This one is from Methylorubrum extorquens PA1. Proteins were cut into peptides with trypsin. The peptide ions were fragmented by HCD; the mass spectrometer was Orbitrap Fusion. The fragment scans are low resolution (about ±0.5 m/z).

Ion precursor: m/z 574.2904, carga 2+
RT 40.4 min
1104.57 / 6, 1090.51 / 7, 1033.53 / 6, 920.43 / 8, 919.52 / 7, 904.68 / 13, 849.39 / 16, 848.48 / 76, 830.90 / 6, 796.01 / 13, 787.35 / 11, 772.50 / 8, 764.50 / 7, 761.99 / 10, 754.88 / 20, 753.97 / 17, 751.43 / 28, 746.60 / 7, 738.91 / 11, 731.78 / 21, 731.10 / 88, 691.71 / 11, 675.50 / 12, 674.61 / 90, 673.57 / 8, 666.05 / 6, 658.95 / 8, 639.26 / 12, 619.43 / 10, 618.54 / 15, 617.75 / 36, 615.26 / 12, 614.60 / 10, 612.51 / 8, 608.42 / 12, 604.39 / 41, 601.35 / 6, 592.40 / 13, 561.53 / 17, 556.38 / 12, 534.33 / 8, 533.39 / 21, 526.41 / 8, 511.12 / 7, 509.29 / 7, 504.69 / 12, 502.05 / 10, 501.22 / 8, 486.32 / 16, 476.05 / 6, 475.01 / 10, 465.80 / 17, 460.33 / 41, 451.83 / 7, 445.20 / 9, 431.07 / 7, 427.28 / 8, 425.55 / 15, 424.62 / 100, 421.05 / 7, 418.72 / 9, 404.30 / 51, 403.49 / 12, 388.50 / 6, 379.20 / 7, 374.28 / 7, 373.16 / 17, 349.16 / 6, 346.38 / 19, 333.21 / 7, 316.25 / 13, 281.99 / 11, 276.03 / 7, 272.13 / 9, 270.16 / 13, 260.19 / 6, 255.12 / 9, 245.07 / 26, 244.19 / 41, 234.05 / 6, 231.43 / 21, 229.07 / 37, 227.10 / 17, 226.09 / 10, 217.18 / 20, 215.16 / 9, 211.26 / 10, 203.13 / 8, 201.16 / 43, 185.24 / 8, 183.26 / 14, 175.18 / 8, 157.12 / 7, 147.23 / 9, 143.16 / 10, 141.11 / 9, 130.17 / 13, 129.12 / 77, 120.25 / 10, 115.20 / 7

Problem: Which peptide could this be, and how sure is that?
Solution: EVAPFAEAGTR - 99%

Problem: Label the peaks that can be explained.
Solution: 120.25: immonium F | 157.12: y1-H2O | 175.18: y1 | 201.16: a2 | 211.26: b2-H2O | 229.07: b2 | 272.13: a3 | 316.25: y3-NH3 | 333.21: y3 | 379.20: b4-H2O | 404.30: y4 | 424.62: y8²⁺ | 460.33: y9²⁺ | 526.41: b5-H2O | 533.39: y5 | 534.33: y5 iso1 | 604.39: y6 | 751.43: y7 | 848.48: y8 | 849.39: y8 iso1 | 919.52: y9

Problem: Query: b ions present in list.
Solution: b2.

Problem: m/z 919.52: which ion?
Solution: The peak at m/z 919.52 is assigned to y9, which represents the last 9 residues (APFAEAGTR), charge 1+.